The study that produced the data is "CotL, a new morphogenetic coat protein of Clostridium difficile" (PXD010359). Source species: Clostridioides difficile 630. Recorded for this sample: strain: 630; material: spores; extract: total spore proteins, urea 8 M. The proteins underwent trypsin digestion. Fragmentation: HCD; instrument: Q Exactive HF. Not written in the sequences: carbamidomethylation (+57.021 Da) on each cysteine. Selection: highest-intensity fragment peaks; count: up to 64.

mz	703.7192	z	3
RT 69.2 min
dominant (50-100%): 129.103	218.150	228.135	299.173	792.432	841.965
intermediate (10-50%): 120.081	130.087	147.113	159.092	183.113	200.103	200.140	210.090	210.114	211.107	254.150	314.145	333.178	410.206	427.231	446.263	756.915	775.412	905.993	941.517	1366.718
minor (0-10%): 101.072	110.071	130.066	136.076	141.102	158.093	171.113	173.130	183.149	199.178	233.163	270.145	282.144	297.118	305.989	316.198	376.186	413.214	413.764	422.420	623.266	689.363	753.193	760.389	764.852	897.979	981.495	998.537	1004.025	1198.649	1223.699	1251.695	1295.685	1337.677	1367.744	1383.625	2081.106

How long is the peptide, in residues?
Its length is 20 residues.

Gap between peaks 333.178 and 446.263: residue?
Here the gap is 113.085, a match for leucine or isoleucine (L/I) with its residue mass of 113.084.

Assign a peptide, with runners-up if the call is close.
LNAQVAGTRPVIEAGWIDAK
P(correct): 99%

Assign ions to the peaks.
y15++ at 792.432, b2 at 228.135, y16++ at 841.965, y2 at 218.150, y1-H2O at 129.103, b3 at 299.173, y18++ at 941.517, y3 at 333.178, y14++ at 756.915, y1 at 147.113, immonium W at 159.092, y17++ at 905.993, a2 at 200.140, y1-NH3 at 130.087, b2-NH3 at 211.107, int(AQ) at 200.103, b4-NH3 at 410.206, b4 at 427.231, y4 at 446.263, int(NAQ) at 314.145, y19++ at 998.537, immonium Q at 101.072, y6 at 689.363, y11 at 1198.649, int(VA) at 171.113, int(NAQV) at 413.214, b3-NH3 at 282.144

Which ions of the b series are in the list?
b2, b3 and b4.

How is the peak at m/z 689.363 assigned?
The ion observed at m/z 689.363 is y6. It represents the last 6 residues (GWIDAK), charge 1+.

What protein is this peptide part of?
Electron transfer flavoprotein subunit alpha (etfA4, Q18B32), residues 301 to 320.